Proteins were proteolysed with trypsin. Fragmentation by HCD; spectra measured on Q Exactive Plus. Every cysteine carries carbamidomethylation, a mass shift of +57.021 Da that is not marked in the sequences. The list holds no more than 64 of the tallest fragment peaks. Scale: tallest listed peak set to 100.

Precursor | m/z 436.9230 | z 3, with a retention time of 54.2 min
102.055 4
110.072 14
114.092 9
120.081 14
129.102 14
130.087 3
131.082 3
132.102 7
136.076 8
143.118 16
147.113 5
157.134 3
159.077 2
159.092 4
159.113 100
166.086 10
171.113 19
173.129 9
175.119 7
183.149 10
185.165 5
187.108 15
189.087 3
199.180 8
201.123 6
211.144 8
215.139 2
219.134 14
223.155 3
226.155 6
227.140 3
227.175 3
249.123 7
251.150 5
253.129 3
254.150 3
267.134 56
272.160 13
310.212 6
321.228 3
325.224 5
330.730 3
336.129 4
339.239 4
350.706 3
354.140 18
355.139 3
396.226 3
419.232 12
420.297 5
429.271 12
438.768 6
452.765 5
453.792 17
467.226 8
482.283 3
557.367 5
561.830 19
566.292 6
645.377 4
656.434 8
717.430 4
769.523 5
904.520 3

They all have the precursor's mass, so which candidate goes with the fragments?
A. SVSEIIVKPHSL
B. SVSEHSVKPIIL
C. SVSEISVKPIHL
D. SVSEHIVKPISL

(D)
Matched b and y ions per candidate: 5 for A, 5 for B, 4 for C and 9 for D.

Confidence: near certain, 99%
Explained peaks:
| m/z | ion |
|---|---|
| 132.102 | y1 +L |
| 219.134 | y2 +S |
| 429.271 | y4 +PI |
| 557.367 | y5 +K |
| 656.434 | y6 +V |
| 769.523 | y7 +I |
| 453.792 | y8++ +H |
| 561.830 | y10++ +SE |
| 187.108 | b2 +SV |
| 114.092 | y1-H2O |
| 201.123 | y2-H2O |
| 159.113 | a2 |
| 325.224 | internal-VKP |
| 336.129 | internal-SEH-H2O |
| 339.239 | internal-KPI |
| 354.140 | internal-SEH |
| 467.226 | internal-SEHI |
| 102.055 | imm. E |
| 110.072 | imm. H |